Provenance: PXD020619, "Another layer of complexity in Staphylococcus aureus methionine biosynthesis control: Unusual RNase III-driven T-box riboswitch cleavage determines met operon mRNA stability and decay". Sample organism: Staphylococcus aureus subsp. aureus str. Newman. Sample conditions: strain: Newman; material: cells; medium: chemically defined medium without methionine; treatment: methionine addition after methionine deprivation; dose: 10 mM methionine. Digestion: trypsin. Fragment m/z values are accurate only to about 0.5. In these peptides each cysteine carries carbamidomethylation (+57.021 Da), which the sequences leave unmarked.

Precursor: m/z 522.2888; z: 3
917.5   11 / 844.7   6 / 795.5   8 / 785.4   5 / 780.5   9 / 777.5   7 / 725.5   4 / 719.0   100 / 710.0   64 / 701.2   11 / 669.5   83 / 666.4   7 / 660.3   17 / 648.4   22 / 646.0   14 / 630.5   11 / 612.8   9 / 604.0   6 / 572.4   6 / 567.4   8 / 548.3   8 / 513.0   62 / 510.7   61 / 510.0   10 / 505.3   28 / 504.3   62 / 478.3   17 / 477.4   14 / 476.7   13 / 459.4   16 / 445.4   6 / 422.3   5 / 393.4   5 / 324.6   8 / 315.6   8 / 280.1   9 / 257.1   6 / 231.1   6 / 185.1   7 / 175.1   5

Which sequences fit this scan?
KVLEFYHPEFKK
Estimated confidence: 0.99

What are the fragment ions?
393.4 y6++
422.3 y3
459.4 b7++
548.3 y8++
572.4 b9++
604.0 y9-H2O++
612.8 y9++
630.5 y5-H2O
646.0 b10++
648.4 y5
660.3 y10-H2O++
669.5 y10++
710.0 b11++
719.0 y11++
780.5 b6
785.4 y6
917.5 b7

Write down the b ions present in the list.
b6, b7, b9, b10 and b11.